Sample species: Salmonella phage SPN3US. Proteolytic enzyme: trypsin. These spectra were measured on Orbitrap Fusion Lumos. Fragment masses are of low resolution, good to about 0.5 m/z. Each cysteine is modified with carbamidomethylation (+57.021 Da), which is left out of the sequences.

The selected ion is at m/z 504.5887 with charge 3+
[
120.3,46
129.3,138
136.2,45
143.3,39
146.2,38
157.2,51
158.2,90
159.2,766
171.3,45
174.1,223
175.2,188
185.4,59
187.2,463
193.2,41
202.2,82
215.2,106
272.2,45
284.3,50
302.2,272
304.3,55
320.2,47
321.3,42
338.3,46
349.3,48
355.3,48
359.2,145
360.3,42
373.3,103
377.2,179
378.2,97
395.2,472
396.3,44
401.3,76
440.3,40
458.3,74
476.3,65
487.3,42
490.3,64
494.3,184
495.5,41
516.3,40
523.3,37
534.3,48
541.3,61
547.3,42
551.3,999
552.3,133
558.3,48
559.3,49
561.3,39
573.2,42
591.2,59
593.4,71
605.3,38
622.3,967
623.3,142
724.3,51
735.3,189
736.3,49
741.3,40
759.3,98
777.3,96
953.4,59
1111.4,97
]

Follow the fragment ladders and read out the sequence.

The precursor at m/z 504.5887, charge 3+, has a neutral mass of 1510.744 Da.

y series, reading in from the C-terminus, initial value water plus a proton (19.018):
y2 338.3: +319.3 = possibly R + Y
y3 395.2: +56.9 = G
y4 494.3: +99.1 = V
y5 551.3: +57.0 = G
y6 622.3: +71.0 = A
y7 735.3: +113.0 = L/I
y(n) 953.4: +218.1 = possibly A + F, or A + M(+15.99), or M + S
y(n) 1111.4: +158.0 = possibly A + S, or G + T
Step from the final y ion to the whole peptide (MH+): 400.4 = a stretch that the mass alone does not identify

The b series goes from the N-terminus, and its starting value is a proton (1.007):
b(n) 187.2: +186.2 = possibly W, or A + D, or E + G, or S + V
b(n) 302.2: +115.0 = D
b(n) 401.3: +99.1 = V
b(n) 458.3: +57.0 = G
b(n) 777.3: +319.0 = possibly R + Y

Between the cleavages of b 458.3 and y 953.4, by the precursor mass: 101.1 = T

These steps get as far as [186.2]DVGT[218.1]LAGVG[319.3], leaving the gaps open. L = Leu or Ile.

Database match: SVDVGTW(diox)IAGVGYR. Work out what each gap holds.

The gap of 186.2 is SV, calculated 186.100.
The gap of 218.1 is W(diox), calculated 218.069.
The gap of 319.3 is YR, calculated 319.164.
Peptide mass: 1510.742 Da (calculated).

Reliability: 90%
Fragment assignments: 338.3: y_2; 395.2: y_3; 494.3: y_4; 551.3: y_5; 622.3: y_6; 735.3: y_7; 953.4: y_8; 1111.4: y_10; 187.2: b_2; 302.2: b_3; 401.3: b_4; 458.3: b_5; 777.3: b_7; 157.2: y_1-H2O; 158.2: y_1-NH3; 320.2: y_2-H2O; 377.2: y_3-H2O; 476.3: y_4-H2O; 534.3: y_5-NH3; 440.3: b_5-H2O; 541.3: b_6-H2O; 759.3: b_7-H2O; 159.2: a_2; 373.3: a_4; 136.2: imm Y; 396.3: y_3 iso1; 495.5: y_4 iso1; 552.3: y_5 iso1; 623.3: y_6 iso1; 736.3: y_7 iso1